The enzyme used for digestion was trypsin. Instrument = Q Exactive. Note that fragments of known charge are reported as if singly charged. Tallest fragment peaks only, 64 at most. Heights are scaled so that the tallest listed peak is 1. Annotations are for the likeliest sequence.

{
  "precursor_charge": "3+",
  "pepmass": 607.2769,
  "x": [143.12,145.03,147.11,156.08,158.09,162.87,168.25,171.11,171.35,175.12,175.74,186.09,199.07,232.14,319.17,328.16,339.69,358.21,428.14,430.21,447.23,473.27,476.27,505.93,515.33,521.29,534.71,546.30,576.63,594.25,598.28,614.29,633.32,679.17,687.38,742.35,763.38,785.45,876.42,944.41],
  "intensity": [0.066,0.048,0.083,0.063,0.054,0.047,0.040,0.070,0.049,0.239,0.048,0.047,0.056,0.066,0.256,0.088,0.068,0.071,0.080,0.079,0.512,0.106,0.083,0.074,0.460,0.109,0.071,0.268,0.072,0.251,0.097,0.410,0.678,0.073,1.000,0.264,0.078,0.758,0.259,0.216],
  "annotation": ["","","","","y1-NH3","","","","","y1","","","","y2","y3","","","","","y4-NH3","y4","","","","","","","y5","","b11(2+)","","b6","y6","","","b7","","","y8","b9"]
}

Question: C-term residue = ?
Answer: Arginine, written R.

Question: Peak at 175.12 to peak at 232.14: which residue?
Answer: They sit 57.02 apart, and that matches glycine (G) (residue mass 57.02).

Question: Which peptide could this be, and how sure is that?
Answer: RPSGSEQSDNESVQSGR
Chance of being right: 99%

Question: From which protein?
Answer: RNA polymerase-associated protein CTR9 homolog (CTR9, Q6PD62), residues 1095 to 1111.